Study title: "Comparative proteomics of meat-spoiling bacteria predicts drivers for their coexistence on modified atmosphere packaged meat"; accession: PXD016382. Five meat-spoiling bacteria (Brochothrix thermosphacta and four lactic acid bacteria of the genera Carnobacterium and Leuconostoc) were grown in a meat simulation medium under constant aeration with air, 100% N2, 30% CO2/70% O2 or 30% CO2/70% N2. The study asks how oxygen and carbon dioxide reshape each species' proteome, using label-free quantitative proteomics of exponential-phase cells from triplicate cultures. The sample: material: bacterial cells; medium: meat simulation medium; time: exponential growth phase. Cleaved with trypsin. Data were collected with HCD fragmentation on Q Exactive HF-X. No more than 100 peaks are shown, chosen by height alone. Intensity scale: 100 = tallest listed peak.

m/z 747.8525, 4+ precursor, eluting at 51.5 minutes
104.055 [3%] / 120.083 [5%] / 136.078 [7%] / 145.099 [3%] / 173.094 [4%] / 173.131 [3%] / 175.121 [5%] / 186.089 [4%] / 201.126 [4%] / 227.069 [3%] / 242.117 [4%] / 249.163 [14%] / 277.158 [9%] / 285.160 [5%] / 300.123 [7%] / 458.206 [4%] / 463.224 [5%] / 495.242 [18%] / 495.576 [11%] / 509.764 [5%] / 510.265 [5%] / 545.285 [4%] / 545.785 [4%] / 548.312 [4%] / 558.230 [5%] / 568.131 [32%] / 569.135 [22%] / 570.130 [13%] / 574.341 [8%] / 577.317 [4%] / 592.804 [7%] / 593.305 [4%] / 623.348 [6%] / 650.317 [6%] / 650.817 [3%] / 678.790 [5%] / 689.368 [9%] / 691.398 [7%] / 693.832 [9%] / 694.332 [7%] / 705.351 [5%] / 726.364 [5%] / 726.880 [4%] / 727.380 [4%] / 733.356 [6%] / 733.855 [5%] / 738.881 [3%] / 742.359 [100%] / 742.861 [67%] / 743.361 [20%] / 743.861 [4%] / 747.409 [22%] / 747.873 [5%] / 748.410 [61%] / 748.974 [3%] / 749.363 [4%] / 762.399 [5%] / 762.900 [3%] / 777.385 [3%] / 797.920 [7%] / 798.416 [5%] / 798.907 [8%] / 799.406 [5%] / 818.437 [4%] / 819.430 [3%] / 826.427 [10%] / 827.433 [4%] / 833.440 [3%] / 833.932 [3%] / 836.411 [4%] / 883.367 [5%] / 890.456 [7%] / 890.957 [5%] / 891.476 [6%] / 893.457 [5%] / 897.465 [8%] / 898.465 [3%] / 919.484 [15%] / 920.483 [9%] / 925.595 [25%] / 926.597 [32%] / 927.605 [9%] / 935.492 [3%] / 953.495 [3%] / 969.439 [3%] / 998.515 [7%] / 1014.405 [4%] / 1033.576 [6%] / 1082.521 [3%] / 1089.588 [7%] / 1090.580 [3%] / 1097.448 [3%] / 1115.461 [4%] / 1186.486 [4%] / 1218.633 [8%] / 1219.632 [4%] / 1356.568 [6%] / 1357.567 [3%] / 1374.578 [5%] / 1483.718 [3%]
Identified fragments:
imm(M) 104.055
imm(F) 120.083
y1 175.121
b2-H2O 227.069
internal PSD 300.123
y14+++ 495.242
y14+++ isotope 495.576
b10-H2O++ 558.230
y6 574.341
y11++ 592.804
y11++ isotope 593.305
y12++ 650.317
y12++ isotope 650.817
y7 689.368
y13++ 693.832
y13++ isotope 694.332
y14-H2O++ 733.356
y14-H2O++ isotope 733.855
y14++ 742.359
y14++ isotope 742.861
y14++ 2nd isotope 743.361
y14++ 3rd isotope 743.861
y15++ 798.907
y15++ isotope 799.406
y8 826.427
y8 isotope 827.433
b8-H2O 883.367
y9 897.465
y9 isotope 898.465
y10 998.515
b9-H2O 1014.405
b10-H2O 1115.461
b13-H2O 1374.578
y14 1483.718
Matches:
1) EDGSFEHVMTASTIPSDWTAHN[Deamidated]GSAALR (0.90)
Mods: deamidation on N22
Formula: C127H190N36O46S
Precursor error: +15.2 ppm
Bond coverage: 11 of 27
Source protein: 6-phosphogluconolactonase (C122C_0297, A0A9Q3SXU9)
Residues: 220-247
Protein's organism: Leuconostoc gasicomitatum
Measured neutral mass: 2987.381 Da
Order not shown by the fragments: E1-T13, G23-L27